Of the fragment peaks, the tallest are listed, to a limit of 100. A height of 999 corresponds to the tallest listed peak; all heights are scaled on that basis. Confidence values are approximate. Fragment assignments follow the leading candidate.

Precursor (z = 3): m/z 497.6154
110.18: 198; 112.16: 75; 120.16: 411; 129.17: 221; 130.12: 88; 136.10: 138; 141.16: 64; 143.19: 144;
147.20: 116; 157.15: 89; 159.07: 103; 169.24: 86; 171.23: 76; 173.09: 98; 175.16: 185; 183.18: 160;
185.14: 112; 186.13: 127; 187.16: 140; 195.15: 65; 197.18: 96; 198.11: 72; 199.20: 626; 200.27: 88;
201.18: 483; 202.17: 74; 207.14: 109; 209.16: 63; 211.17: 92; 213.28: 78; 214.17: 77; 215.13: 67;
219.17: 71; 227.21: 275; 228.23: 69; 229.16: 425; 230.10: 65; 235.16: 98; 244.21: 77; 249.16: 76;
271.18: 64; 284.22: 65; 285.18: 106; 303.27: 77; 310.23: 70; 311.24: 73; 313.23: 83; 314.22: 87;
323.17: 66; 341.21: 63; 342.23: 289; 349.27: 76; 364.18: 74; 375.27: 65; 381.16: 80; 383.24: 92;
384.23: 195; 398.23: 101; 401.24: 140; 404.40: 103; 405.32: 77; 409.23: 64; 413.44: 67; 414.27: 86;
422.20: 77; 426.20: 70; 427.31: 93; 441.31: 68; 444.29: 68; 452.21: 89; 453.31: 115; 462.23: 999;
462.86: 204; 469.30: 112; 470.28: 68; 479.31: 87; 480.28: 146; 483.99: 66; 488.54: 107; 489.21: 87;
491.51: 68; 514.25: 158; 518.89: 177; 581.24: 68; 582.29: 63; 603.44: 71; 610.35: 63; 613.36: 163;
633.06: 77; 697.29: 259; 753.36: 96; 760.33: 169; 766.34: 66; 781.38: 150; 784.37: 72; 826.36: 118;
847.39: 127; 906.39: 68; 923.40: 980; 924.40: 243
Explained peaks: y1 +R at 175.16, y2 +Q at 303.27, y3++ +H[Carbamidomethyl] at 249.16, y4 +L at 610.35, y5 +S at 697.29, y6 +E at 826.36, y7 +P at 923.40, y7++ at 462.23, y8++ +I at 518.89, b2 +IL at 227.21, b3 +D at 342.23, b7++ at 398.23, b8++ +S at 441.31, y1-H2O at 157.15, y2-H2O at 285.18, y3-H2O at 479.31, y3-NH3 at 480.28, b2-H2O at 209.16, a2 at 199.20, a3 at 314.22, a4 at 427.31, y7 M+1 at 924.40
Top hit: ILDIIPESLH[Carbamidomethyl]QR, fairly high, 90%
Elemental formula: C66H111N19O20; Theoretical neutral mass: 1489.8253 Da; Matched intensity: 38%; Backbone bonds with an ion: 10 of 11; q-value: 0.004

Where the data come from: Sample origin: Salmonella phage SPN3US. Experimental condition: material: cells; medium: M9CA medium with glucose. The proteins were cleaved with trypsin. The instrument used was Orbitrap Fusion Lumos. MS2 resolution: low (0.5 m/z tolerance).